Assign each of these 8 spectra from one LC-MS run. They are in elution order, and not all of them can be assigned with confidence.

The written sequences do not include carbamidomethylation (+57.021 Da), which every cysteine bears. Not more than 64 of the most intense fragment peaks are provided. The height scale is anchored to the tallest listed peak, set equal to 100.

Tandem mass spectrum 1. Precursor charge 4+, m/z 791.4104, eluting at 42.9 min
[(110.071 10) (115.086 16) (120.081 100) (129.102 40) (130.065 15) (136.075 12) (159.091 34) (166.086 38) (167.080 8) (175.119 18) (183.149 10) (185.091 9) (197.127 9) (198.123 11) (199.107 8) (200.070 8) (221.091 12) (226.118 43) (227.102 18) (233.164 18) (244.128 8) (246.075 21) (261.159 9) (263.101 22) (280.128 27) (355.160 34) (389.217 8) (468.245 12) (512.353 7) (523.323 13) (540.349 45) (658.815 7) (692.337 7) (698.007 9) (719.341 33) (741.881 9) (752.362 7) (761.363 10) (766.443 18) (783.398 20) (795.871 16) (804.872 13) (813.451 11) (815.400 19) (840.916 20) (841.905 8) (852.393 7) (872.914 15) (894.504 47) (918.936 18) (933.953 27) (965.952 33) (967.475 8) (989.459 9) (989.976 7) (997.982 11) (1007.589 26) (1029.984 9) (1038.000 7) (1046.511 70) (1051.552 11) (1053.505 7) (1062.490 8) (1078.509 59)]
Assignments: {"175.119": "y1 +R", "741.881": "y11^2+", "815.400": "y12^2+ +M[Oxidation]", "872.914": "y13^2+ +D", "965.952": "y14^2+ +W", "1029.984": "y15^2+ +Q", "1078.509": "y16^2+ +P", "719.341": "y16^3+", "540.349": "b5", "766.443": "b7 +PE", "894.504": "b8 +Q", "1007.589": "b9 +L", "840.916": "b14^2+", "783.398": "y12-CH4SO^2+", "933.953": "y14-CH4SO^2+", "997.982": "y15-CH4SO^2+", "1046.511": "y16-CH4SO^2+", "523.323": "b5-NH3", "512.353": "a5", "198.123": "internal PQ-CO", "199.107": "internal PE-CO", "226.118": "internal PQ", "227.102": "internal PE", "233.164": "internal FL-CO", "261.159": "internal FL", "355.160": "internal PEQ", "468.245": "internal IPEQ", "120.081": "F immonium", "136.075": "Y immonium", "159.091": "W immonium"}
Candidates:
1. KALNIPEQLPQWDM[Oxidation]CNFLVNLQYRR (confidence 90%)
Chemical formula: C141H220N40O39S2
Error: +7.0 ppm
Bonds covered: 10 of 24
Observed mass: 3161.612 Da
Order not shown by the fragments: K1-I5, P6-E7, C15-R24

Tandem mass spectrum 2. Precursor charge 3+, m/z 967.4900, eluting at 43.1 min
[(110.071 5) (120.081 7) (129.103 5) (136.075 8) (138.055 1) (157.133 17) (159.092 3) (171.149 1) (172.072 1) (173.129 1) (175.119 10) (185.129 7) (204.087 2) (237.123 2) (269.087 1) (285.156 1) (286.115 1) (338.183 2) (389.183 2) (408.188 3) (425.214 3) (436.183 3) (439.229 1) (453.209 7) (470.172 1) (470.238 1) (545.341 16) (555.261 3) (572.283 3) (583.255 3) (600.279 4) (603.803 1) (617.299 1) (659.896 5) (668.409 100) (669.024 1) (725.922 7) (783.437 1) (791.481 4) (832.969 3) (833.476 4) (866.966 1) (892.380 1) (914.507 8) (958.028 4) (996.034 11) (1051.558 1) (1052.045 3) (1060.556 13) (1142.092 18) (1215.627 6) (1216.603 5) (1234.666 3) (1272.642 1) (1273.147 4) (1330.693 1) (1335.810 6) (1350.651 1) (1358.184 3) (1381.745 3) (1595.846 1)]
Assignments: {"175.119": "y1 +R", "545.341": "y4 +KLE", "1335.810": "y11", "668.409": "y11^2+", "725.922": "y12^2+ +D", "783.437": "y13^2+ +D", "832.969": "y14^2+ +V", "914.507": "y15^2+ +Y", "996.034": "y16^2+ +Y", "1060.556": "y17^2+ +E", "1142.092": "y18^2+ +Y", "1215.627": "y19^2+ +F", "1272.642": "y20^2+ +N", "1358.184": "y22^2+ +GN", "185.129": "b2 +AL", "470.238": "b5 +GNN", "617.299": "b6 +F", "659.896": "y11-NH3^2+", "1051.558": "y17-H2O^2+", "1052.045": "y17-NH3^2+", "338.183": "b4-H2O", "453.209": "b5-NH3", "600.279": "b6-NH3", "892.380": "b8-NH3", "157.133": "a2", "172.072": "internal GN", "285.156": "internal LGN", "286.115": "internal GNN", "120.081": "F immonium", "136.075": "Y immonium", "833.476": "y14^2+ 13C", "1273.147": "y20^2+ 13C"}
Candidates:
1. ALGNNFYEYYVDDPPRIVLDKLER with an M+1 precursor (confidence 90%)
Chemical formula: C133H199N33O40
Bonds covered: 13 of 23
Observed mass: 2899.448 Da (M+1 peak)
Order not shown by the fragments: A1-L2, G3-N4, P14-D20, K21-E23

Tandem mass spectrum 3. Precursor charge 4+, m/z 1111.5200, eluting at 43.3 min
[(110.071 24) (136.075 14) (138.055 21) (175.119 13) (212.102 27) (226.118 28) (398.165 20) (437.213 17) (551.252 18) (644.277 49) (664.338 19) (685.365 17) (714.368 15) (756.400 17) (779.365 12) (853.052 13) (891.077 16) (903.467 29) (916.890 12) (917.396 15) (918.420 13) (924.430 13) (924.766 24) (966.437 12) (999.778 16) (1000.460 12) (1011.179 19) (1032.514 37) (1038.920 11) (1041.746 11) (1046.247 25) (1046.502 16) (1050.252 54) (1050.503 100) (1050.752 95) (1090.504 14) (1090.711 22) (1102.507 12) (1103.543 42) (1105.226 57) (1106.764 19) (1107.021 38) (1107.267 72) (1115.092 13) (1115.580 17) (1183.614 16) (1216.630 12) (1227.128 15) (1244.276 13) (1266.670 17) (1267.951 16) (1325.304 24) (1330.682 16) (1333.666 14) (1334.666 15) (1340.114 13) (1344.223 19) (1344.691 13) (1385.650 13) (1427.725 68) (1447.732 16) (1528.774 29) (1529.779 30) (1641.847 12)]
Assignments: {"175.119": "y1 +R", "685.365": "y5", "756.400": "y6 +A", "903.467": "y7 +F", "1032.514": "y8 +E", "1103.543": "y9 +A", "1216.630": "y10 +L", "1330.682": "y11 +N", "1427.725": "y12 +P", "714.368": "y12^2+", "1528.774": "y13 +T", "1641.847": "y14 +I", "1115.092": "y19^2+", "1183.614": "y20^2+ +H", "1050.252": "y37^4+", "1038.920": "b19^2+", "1106.764": "precursor-H2O^4+", "1107.021": "precursor-NH3^4+", "398.165": "internal DPQG", "110.071": "H immonium", "136.075": "Y immonium", "1050.503": "y37^4+ 13C", "1050.752": "y37^4+ 13C2", "1107.267": "precursor-NH3^4+ 13C", "1529.779": "y13 13C"}
Candidates:
1. EDPQGDAAQKTDTSHHDQDHPTFNKITPNLAEFAFSLYR with an M+1 precursor (confidence 40%)
2. EDPQGDAAQKTDTSHHDQDHPTFN[Deamidated]KITPNLAEFAFSLYR (confidence 25%)
3. EDPQGDAAQKTDTSHHDQ[Deamidated]DHPTFNKITPNLAEFAFSLYR (confidence 10%)
4. EDPQGDAAQ[Deamidated]KTDTSHHDQDHPTFNKITPNLAEFAFSLYR (confidence 10%)
5. other (confidence 15%)
Observed mass: 4442.051 Da (M+1 peak)

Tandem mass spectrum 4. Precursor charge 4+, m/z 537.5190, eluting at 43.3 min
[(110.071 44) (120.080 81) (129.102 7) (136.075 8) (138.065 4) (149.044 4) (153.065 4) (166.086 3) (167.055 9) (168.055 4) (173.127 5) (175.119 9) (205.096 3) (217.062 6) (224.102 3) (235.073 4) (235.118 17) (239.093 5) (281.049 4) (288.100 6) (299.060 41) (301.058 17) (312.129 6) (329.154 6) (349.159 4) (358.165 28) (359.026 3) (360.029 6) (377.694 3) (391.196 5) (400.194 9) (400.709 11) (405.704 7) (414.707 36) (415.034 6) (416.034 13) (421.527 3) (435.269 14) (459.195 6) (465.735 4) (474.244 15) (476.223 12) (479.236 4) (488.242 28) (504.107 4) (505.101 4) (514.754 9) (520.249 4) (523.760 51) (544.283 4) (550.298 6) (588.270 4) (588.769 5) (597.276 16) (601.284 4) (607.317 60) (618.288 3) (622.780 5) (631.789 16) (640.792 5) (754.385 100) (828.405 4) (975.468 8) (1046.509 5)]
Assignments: {"166.086": "y1 +F", "435.269": "y3 +RI", "550.298": "y4 +D", "607.317": "y5 +G", "754.385": "y6 +F", "377.694": "y6^2+", "235.118": "b2 +HP", "601.284": "b5 +TQH", "358.165": "b6^2+ +N", "828.405": "b7 +L", "414.707": "b7^2+", "975.468": "b8 +F", "488.242": "b8^2+", "1046.509": "b9 +A", "523.760": "b9^2+", "597.276": "b10^2+ +M[Oxidation]", "640.792": "b11^2+ +S", "224.102": "b4-NH3^2+", "349.159": "b6-H2O^2+", "405.704": "b7-H2O^2+", "479.236": "b8-H2O^2+", "514.754": "b9-H2O^2+", "588.270": "b10-H2O^2+", "588.769": "b10-NH3^2+", "631.789": "b11-H2O^2+", "205.096": "internal FG", "217.062": "internal M[Oxidation]S-H2O", "235.073": "internal M[Oxidation]S", "329.154": "internal GDR", "476.223": "internal FGDR", "110.071": "H immonium", "120.080": "F immonium"}
Candidates:
1. HPTQHNLFAM[Oxidation]SLFGDRIF (confidence 99%)
Chemical formula: C98H143N27O26S
Error: +2.4 ppm
Bonds covered: 13 of 17
Observed mass: 2146.047 Da
Order not shown by the fragments: H1-P2, T3-H5, R16-I17

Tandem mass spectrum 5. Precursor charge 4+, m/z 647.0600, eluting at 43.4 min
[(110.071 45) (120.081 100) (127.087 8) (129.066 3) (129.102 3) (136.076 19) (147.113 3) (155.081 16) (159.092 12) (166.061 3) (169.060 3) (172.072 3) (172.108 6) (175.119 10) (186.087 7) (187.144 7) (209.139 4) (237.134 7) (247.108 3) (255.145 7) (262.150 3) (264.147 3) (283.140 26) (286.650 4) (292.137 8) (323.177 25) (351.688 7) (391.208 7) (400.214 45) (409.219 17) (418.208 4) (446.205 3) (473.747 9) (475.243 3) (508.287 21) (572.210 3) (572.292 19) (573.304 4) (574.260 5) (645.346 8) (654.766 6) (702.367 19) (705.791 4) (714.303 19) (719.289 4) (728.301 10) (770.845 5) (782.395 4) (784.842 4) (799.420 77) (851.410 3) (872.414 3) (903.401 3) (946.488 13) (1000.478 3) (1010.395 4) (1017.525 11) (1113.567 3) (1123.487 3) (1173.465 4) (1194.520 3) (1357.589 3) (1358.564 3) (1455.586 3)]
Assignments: {"175.119": "y1 +R", "262.150": "y2 +S", "409.219": "y3 +F", "508.287": "y4 +V", "645.346": "y5 +H", "323.177": "y5^2+", "702.367": "y6 +G", "351.688": "y6^2+", "799.420": "y7 +P", "400.214": "y7^2+", "946.488": "y8 +F", "473.747": "y8^2+", "1017.525": "y9 +A", "851.410": "y15^2+", "155.081": "b2 +PG", "283.140": "b3 +Q", "446.205": "b4 +Y", "574.260": "b6 +GA", "654.766": "b12^2+", "1455.586": "b13 +F", "728.301": "b13^2+", "784.842": "b14^2+ +L", "391.208": "y3-H2O", "782.395": "y7-NH3", "719.289": "b13-H2O^2+", "127.087": "a2", "255.145": "a3", "418.208": "a4", "129.066": "internal GA", "186.087": "internal GQ", "209.139": "internal HV-CO", "237.134": "internal HV", "110.071": "H immonium", "120.081": "F immonium", "136.076": "Y immonium"}
Candidates:
1. PGQYGAYFHDDGFLAFPGHVFSR (confidence 90%)
Chemical formula: C123H161N31O32
Error: +7.1 ppm
Bonds covered: 16 of 22
Observed mass: 2584.211 Da
Order not shown by the fragments: P1-G2, G5-A6, Y7-F8, H9-G12

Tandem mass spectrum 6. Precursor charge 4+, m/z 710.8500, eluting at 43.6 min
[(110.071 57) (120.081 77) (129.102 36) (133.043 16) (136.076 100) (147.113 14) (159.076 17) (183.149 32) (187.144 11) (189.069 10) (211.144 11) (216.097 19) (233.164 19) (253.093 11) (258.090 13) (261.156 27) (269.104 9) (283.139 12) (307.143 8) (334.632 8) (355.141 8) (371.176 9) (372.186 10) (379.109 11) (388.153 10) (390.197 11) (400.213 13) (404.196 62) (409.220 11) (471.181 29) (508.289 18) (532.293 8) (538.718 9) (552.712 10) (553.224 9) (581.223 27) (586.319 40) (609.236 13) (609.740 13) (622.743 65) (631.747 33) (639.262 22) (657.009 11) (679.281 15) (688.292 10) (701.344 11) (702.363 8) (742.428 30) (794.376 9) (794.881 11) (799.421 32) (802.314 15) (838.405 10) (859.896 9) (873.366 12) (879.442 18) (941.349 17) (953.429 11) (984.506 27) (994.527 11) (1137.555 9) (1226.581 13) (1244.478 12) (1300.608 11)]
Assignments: {"147.113": "y1 +K", "307.143": "y2 +C", "404.196": "y3 +P", "532.293": "y4 +K", "742.428": "y6 +PI", "994.527": "y8 +HD", "799.421": "y13^2+", "879.442": "y14^2+ +C", "984.506": "y16^2+ +PI", "261.156": "b2 +FL", "639.262": "b5 +CAM[Oxidation]", "802.314": "b6 +Y", "873.366": "b7 +A", "129.102": "y1-H2O", "233.164": "a2", "183.149": "internal PI-CO", "211.144": "internal PI", "253.093": "internal HD", "258.090": "internal PC", "371.176": "internal PIC", "379.109": "internal CAM[Oxidation]", "110.071": "H immonium", "120.081": "F immonium", "133.043": "C(cam) immonium", "136.076": "Y immonium"}
Candidates:
1. FLCAM[Oxidation]YAPICTLEFLHDPIKPCK (confidence 99%)
Chemical formula: C129H198N30O34S4
Error: +4.9 ppm
Bonds covered: 12 of 22
Observed mass: 2839.371 Da
Order not shown by the fragments: F1-L2, C3-M5, P8-I9, T11-L15, H16-D17, P18-I19

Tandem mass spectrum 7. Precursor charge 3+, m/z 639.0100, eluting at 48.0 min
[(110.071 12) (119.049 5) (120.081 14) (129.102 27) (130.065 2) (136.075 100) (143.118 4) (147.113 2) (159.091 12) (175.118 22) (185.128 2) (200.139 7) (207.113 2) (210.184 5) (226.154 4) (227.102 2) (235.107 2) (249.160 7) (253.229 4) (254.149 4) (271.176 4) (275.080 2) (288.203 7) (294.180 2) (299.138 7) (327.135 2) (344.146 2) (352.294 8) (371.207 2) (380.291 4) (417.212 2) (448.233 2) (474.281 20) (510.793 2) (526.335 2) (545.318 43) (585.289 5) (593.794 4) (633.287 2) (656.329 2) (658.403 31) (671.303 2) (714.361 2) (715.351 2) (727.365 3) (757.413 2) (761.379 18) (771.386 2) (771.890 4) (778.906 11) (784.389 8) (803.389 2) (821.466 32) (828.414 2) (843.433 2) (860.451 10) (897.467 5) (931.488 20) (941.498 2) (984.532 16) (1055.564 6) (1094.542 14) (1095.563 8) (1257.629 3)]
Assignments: {"175.118": "y1 +R", "288.203": "y2 +I", "474.281": "y3 +W", "658.403": "y5 +LA", "821.466": "y6 +Y", "984.532": "y7 +Y", "1055.564": "y8 +A", "226.154": "b2 +KP", "761.379": "b7", "860.451": "b8 +V", "931.488": "b9 +A", "1094.542": "b10 +Y", "271.176": "y2-NH3", "843.433": "b8-NH3", "185.128": "internal LA", "207.113": "internal AY-CO", "235.107": "internal AY", "254.149": "internal PGV", "299.138": "internal YY-CO", "327.135": "internal YY", "371.207": "internal LAW", "417.212": "internal PGVY", "633.287": "internal PGVYTD", "136.075": "Y immonium", "159.091": "W immonium"}
Candidates:
1. KPGVYTDVAYYLAWIR (confidence 99%)
Chemical formula: C93H135N21O23
Error: +2.2 ppm
Bonds covered: 9 of 15
Observed mass: 1914.008 Da
Order not shown by the fragments: K1-P2, G3-D7, L12-A13

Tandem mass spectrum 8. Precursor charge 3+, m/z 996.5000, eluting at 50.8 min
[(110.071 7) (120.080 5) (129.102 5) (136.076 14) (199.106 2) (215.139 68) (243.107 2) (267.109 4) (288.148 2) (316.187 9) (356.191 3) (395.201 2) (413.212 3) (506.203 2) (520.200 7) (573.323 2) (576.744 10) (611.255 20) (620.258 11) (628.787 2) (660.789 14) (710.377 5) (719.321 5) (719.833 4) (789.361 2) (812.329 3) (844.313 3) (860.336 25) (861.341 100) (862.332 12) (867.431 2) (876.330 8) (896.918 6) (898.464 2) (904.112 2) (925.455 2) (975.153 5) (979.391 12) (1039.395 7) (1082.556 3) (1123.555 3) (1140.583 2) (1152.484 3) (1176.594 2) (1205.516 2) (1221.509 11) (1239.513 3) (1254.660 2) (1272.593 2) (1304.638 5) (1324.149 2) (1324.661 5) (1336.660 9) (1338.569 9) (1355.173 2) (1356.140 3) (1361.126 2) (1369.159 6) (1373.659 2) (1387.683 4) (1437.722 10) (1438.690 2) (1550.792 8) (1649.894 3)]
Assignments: {"215.139": "y2 +PV", "316.187": "y3 +T", "573.323": "y5 +EK", "710.377": "y6 +H", "1082.556": "y9 +CVL", "1649.894": "y14", "876.330": "b7", "1039.395": "b8 +Y", "520.200": "b8^2+", "1152.484": "b9 +L", "576.744": "b9^2+", "1239.513": "b10 +S", "620.258": "b10^2+", "1338.569": "b11 +V", "719.321": "b12^2+ +V", "896.918": "b15^2+ +LNQ", "1272.593": "b21^2+", "1336.660": "b22^2+ +K", "812.329": "b7-CH4SO", "1221.509": "b10-H2O", "611.255": "b10-H2O^2+", "660.789": "b11-H2O^2+", "199.106": "internal TP", "243.107": "internal NQ", "267.109": "internal HE", "356.191": "internal LNQ", "395.201": "internal HEK", "110.071": "H immonium", "136.076": "Y immonium"}
Candidates:
1. RM[Oxidation]PCAEDYLSVVLNQLCVLHEKTPV (confidence 99%)
Chemical formula: C129H211N35O40S3
Error: +2.2 ppm
Bonds covered: 13 of 24
Observed mass: 2986.478 Da
Order not shown by the fragments: R1-D7, L13-Q15, C17-L19, P24-V25

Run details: Source species: Homo sapiens. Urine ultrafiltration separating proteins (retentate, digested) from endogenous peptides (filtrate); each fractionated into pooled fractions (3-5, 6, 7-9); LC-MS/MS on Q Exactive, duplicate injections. Experimental condition: material: urine; clinical group: healthy; extract: protein fraction (ultrafiltration retentate, digested); fraction: fraction 7-9; method: LC-MS/MS, Q Exactive. Ion dissociation was performed by HCD.